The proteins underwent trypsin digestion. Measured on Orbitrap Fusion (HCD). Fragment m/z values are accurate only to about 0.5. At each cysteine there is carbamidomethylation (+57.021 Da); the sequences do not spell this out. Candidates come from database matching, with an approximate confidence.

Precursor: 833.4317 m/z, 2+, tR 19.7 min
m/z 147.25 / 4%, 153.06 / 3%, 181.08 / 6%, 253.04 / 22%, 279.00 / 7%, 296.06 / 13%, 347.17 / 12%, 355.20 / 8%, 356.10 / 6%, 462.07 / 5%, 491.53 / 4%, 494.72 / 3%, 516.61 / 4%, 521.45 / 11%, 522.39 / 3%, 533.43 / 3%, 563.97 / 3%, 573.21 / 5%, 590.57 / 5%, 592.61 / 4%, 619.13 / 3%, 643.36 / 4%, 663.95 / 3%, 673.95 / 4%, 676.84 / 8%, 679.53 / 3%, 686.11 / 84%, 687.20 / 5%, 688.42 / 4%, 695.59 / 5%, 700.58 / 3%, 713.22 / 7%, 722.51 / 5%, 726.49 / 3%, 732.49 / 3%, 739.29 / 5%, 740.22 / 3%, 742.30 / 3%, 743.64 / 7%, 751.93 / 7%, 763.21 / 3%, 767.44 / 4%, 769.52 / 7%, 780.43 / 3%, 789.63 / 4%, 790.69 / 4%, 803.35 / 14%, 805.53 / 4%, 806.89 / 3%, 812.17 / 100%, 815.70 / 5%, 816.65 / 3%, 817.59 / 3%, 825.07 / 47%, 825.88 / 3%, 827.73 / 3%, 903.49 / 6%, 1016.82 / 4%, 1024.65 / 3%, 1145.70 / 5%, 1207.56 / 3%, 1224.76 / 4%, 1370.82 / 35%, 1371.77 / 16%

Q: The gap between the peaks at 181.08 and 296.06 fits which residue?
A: The peaks are 114.98 apart, matching aspartate (D) with residue mass 115.03.

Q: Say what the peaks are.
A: 147.25 -> y1; 153.06 -> a1; 181.08 -> b1; 296.06 -> b2; 347.17 -> y3; 462.07 -> y4; 521.45 -> b4; 522.39 -> b4 iso1; 533.43 -> y5; 643.36 -> y6-H2O; 686.11 -> y12 2+; 789.63 -> y7; 903.49 -> y8; 1145.70 -> y10; 1370.82 -> y12; 1371.77 -> y12 iso1

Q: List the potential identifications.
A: {"(+43.01)-HDPKELNKQADSIK": 0.90}

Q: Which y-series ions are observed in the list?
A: y1, y3, y4, y5, y7, y8, y10 and y12.

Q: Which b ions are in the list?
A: b1, b2 and b4.